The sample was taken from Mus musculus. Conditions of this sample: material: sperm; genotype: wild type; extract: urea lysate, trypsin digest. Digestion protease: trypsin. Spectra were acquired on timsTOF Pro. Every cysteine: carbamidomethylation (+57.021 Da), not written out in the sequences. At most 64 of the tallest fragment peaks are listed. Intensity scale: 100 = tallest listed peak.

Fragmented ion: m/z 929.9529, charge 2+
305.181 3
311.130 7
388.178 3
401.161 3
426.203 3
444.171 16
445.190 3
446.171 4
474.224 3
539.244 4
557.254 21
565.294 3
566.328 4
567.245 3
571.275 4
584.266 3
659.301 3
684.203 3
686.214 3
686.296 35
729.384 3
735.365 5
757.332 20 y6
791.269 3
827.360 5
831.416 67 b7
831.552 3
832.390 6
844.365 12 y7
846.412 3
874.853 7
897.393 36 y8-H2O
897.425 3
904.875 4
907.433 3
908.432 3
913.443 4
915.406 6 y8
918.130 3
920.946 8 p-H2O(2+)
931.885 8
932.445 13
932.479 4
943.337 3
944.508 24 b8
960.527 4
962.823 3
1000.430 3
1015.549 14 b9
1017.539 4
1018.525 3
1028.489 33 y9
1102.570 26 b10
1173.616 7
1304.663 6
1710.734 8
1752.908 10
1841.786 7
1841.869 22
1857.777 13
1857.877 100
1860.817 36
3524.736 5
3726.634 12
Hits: {"QRSWSVSLASSHCPEK": "90%"}
PTMs: only the fixed ones
Mass error: +6.5 ppm
Cleavages seen: 4 of 15
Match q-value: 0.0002
Organism: Mus musculus
Neutral mass: 1857.891 Da
Residues whose order the peaks leave open: Q1-S7, S11-K16